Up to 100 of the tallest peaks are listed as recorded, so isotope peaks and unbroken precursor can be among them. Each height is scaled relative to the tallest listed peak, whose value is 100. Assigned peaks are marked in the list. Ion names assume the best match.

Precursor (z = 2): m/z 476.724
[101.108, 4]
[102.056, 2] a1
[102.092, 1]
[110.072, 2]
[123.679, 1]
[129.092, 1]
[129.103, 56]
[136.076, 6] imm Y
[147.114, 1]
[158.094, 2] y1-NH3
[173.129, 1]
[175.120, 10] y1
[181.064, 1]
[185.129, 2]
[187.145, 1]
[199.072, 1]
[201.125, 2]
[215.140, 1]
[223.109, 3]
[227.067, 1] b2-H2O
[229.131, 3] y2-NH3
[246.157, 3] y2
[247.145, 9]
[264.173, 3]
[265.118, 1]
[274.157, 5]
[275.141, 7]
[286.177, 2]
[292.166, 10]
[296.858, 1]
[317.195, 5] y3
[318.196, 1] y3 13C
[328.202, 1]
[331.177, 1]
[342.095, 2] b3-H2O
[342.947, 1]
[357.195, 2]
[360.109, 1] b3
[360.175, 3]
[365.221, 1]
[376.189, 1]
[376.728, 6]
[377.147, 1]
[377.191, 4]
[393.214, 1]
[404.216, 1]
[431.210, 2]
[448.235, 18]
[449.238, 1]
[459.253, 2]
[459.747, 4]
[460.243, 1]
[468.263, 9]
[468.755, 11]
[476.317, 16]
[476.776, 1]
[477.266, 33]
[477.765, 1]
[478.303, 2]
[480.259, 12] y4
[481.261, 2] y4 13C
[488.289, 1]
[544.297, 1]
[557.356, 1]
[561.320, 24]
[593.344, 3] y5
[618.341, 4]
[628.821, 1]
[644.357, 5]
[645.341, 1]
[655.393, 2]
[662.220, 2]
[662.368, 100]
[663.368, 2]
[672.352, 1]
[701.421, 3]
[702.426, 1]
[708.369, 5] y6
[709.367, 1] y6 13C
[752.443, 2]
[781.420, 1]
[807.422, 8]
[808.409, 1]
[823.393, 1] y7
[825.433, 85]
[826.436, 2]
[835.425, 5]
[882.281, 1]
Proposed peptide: EDDLYAAR
Reliability: 0.90
Mods: none; Chemical formula: C40H61N11O16; Share of listed intensity explained: 11%; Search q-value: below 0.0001; Protein's organism: Nitratidesulfovibrio vulgaris; Observed mass: 951.433 Da; Residues the ladder does not order: none
Likely also present: KYTLAMAR (2+, m/z 477.27): 292.166 = b2 | 393.214 = b3 | 448.235 = y4 | 561.320 = y5 | 662.368 = y6 | 825.433 = y7

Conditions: The study covers Nitratidesulfovibrio vulgaris str. Hildenborough and Methanococcus maripaludis S2. Recorded for this sample: material: whole cells; medium: CCMA medium, anaerobic, 37 °C; time: stationary phase. The protein sample was treated with trypsin for digestion. Mass spectrometer: Orbitrap Exploris 480. Fragmentation method: HCD.